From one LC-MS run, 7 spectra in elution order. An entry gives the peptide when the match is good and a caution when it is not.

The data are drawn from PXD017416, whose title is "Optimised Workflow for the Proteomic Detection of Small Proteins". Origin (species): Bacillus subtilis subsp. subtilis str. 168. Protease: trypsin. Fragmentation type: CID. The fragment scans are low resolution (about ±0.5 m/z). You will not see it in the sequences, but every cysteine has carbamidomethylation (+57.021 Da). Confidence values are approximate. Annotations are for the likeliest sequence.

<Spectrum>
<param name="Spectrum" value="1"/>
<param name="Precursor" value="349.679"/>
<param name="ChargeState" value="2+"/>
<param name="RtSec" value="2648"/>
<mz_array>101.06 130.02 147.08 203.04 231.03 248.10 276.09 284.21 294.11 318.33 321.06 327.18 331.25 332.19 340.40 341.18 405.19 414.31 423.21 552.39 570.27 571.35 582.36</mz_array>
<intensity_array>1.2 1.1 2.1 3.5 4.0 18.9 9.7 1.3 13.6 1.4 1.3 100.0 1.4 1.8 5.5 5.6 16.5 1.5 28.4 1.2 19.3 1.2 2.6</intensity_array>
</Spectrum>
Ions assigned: nothing assigned
Candidate sequences: unknown
Precursor neutral mass: 697.343 Da

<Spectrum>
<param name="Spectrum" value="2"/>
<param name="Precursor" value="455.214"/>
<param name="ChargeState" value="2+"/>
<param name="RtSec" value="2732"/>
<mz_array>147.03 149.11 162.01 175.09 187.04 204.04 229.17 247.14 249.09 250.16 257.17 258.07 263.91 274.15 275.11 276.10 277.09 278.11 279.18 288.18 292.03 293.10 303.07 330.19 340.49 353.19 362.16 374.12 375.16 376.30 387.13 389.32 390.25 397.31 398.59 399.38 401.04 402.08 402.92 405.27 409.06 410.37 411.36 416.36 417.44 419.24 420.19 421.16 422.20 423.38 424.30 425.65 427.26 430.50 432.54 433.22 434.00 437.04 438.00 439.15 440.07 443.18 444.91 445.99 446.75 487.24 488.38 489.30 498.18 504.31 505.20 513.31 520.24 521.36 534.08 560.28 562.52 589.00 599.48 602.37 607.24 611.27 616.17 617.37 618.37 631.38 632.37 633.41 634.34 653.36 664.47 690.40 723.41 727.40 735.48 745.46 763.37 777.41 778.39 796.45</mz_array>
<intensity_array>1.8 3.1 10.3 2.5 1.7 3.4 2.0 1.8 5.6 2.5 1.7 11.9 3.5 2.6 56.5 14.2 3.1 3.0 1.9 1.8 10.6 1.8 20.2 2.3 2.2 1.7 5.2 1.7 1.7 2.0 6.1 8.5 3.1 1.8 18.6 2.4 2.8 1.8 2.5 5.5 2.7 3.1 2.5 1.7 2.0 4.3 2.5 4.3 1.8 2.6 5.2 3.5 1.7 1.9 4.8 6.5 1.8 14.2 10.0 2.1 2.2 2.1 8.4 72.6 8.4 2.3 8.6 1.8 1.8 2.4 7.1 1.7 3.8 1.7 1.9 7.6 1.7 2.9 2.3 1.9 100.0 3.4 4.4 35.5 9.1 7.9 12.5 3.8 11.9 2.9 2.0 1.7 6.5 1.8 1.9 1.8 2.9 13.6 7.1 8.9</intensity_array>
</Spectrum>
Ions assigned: 607.24 y5+ | 175.09 b2+ | 303.07 b3+ | 634.34 b6+ | 763.37 b7+ | 258.07 y2-H2O+ | 616.17 b6-H2O+ | 275.11 a3+ | 445.99 parent-H2O++
Candidate sequences: {"SSKEDSEK": 0.25, "something else": 0.75}
Precursor neutral mass: 908.413 Da

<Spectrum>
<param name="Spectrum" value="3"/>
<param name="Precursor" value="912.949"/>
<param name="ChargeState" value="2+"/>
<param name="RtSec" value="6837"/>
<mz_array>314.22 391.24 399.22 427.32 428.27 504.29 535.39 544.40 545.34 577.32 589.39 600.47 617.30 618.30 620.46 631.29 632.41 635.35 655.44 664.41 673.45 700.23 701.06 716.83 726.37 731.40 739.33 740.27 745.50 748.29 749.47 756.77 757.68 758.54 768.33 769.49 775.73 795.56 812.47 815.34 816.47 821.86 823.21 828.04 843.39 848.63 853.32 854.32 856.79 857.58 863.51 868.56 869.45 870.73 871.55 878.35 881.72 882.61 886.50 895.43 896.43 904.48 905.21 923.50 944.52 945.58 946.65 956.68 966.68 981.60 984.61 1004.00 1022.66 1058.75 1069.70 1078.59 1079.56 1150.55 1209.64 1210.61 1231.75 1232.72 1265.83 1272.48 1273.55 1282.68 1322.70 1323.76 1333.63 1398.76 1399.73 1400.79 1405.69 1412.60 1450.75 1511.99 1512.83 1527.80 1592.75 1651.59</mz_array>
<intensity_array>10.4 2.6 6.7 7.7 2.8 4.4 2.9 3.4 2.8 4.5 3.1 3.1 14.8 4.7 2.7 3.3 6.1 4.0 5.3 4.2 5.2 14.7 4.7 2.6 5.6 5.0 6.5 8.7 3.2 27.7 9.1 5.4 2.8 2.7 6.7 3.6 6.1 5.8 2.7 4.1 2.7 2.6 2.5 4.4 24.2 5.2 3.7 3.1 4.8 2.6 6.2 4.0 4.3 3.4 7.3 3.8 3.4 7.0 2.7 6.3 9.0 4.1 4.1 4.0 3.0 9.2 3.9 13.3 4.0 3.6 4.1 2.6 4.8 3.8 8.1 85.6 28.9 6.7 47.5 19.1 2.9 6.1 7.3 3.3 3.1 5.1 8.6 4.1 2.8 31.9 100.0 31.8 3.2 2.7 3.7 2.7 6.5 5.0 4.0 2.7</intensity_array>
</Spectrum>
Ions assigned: 544.40 y4+ | 673.45 y5+ | 815.34 y7+ | 944.52 y8+ | 1398.76 y12+ | 700.23 y12++ | 314.22 b3+ | 427.32 b4+ | 768.33 b7+ | 655.44 y5-H2O+ | 726.37 y6-H2O+ | 863.51 b8-H2O+ | 399.22 a4+ | 740.27 a7+ | 428.27 b4+ isotope | 769.49 b7+ isotope | 816.47 y7+ isotope
Candidate sequences: {"LAEIPDEIEAAEFYSK": 0.50, "something else": 0.50}
Precursor neutral mass: 1823.883 Da

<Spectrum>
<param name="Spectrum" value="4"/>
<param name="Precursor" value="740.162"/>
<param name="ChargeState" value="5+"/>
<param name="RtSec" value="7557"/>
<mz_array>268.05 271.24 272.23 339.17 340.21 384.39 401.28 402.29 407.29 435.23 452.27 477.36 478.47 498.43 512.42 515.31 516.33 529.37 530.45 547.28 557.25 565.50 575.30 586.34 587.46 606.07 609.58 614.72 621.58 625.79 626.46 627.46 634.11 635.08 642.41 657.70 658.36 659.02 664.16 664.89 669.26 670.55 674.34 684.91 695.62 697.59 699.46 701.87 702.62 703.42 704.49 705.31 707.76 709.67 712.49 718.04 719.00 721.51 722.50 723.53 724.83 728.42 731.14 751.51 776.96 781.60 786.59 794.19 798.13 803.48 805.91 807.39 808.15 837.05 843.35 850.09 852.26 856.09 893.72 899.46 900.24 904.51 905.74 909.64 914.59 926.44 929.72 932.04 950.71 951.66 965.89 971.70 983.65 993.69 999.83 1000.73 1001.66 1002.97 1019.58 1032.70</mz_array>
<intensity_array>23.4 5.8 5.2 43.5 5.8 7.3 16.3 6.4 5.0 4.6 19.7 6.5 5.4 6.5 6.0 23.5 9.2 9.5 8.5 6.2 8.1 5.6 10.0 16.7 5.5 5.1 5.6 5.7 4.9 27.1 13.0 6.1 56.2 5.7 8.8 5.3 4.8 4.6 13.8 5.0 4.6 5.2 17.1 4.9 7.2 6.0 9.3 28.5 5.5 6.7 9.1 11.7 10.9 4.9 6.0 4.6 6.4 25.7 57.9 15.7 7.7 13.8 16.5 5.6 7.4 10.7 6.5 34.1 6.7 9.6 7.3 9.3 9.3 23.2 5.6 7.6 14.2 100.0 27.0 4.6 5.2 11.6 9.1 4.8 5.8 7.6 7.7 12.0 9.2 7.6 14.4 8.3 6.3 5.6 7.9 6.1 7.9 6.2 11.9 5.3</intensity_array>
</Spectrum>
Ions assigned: 634.11 y12++ | 664.16 y18+++ | 701.87 y19+++ | 794.19 y21+++ | 837.05 y22+++ | 856.09 y23+++ | 893.72 y24+++ | 575.30 b5+ | 674.34 b6+ | 803.48 b7+ | 904.51 b8+ | 1019.58 b9+ | 950.71 b25+++ | 557.25 b5-H2O+ | 965.89 y26+++ or b17-H2O++
Candidate sequences: {"EGCEVVETDLGEYILQIDDHDPPSHIVAPALHK": 0.70, "something else": 0.30}
Precursor neutral mass: 3695.774 Da

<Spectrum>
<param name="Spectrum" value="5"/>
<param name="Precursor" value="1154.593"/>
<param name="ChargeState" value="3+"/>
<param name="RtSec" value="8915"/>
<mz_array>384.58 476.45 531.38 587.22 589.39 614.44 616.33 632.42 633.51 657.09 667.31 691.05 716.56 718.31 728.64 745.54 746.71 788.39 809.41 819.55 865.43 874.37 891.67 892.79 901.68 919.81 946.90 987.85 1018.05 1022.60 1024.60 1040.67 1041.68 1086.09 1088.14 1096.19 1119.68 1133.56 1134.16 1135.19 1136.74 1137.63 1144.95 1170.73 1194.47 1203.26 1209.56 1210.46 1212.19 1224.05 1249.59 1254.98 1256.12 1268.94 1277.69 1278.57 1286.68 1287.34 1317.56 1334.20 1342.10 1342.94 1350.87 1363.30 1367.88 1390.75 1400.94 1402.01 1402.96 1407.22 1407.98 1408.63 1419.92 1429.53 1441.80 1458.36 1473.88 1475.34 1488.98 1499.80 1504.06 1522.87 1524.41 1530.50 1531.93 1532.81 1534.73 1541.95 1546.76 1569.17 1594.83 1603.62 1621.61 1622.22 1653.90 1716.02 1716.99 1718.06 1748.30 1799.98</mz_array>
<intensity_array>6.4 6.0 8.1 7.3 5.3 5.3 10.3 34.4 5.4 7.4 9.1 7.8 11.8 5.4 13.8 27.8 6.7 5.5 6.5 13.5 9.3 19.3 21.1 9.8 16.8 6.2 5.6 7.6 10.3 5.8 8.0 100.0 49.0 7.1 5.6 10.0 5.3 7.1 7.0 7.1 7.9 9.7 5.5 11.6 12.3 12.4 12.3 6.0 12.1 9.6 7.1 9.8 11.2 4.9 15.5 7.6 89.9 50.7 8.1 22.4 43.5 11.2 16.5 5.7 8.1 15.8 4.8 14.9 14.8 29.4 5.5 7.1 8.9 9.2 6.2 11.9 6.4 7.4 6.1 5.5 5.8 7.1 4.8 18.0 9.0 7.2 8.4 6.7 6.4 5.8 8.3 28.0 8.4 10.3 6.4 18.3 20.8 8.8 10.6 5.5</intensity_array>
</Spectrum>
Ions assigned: nothing assigned
Candidate sequences: unknown
Precursor neutral mass: 3460.757 Da

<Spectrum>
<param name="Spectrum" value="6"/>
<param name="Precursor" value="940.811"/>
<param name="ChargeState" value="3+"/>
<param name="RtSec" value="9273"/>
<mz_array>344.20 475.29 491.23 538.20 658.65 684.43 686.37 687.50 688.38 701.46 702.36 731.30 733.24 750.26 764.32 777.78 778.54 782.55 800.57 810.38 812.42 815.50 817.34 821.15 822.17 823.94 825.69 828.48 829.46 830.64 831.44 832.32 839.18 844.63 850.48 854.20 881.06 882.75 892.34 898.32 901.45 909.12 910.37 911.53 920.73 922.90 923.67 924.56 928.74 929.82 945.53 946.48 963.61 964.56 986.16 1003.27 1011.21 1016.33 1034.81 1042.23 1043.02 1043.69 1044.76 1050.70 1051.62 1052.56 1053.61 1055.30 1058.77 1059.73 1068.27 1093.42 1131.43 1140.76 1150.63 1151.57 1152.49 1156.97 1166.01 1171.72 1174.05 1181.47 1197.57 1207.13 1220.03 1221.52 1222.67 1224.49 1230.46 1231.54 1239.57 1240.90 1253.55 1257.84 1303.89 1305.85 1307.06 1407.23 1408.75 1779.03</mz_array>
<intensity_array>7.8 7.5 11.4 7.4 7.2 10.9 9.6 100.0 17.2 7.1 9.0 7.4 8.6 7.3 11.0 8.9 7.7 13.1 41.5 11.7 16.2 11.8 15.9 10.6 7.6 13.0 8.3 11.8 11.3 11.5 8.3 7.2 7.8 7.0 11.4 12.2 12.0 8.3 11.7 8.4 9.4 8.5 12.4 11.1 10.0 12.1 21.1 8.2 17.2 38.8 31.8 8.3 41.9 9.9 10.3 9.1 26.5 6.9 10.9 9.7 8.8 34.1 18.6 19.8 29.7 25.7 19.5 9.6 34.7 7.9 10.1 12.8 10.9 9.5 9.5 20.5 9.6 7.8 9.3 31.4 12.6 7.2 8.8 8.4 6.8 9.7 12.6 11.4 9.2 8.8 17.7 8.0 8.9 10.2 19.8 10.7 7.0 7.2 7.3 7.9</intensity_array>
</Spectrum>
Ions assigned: nothing assigned
Candidate sequences: unassigned
Precursor neutral mass: 2819.411 Da

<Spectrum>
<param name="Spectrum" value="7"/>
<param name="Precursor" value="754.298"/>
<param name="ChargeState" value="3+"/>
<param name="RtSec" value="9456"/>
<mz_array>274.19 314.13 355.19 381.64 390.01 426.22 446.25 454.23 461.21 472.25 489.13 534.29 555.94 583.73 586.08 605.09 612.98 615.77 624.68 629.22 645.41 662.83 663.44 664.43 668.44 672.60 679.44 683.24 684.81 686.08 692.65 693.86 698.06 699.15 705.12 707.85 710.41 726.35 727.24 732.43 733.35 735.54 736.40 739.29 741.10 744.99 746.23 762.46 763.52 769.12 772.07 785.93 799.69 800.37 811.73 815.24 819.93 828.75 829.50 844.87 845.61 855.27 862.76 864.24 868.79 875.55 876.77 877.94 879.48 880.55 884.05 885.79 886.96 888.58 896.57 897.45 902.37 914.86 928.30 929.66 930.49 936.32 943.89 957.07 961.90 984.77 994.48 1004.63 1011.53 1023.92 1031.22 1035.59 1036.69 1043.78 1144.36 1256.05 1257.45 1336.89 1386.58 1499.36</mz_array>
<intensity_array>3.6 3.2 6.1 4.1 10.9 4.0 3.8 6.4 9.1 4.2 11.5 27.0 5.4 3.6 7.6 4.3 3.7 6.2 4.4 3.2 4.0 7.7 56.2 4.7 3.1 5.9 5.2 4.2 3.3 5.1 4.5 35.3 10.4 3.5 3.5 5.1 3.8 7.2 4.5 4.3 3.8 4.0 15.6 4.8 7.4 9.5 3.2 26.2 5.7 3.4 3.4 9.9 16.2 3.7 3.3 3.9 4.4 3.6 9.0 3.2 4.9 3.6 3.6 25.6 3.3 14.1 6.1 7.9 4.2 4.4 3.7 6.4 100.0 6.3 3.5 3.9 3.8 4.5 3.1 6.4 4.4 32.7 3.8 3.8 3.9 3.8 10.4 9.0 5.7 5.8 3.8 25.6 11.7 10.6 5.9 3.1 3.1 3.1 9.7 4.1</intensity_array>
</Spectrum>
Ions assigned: nothing assigned
Candidate sequences: no confident match
Precursor neutral mass: 2259.872 Da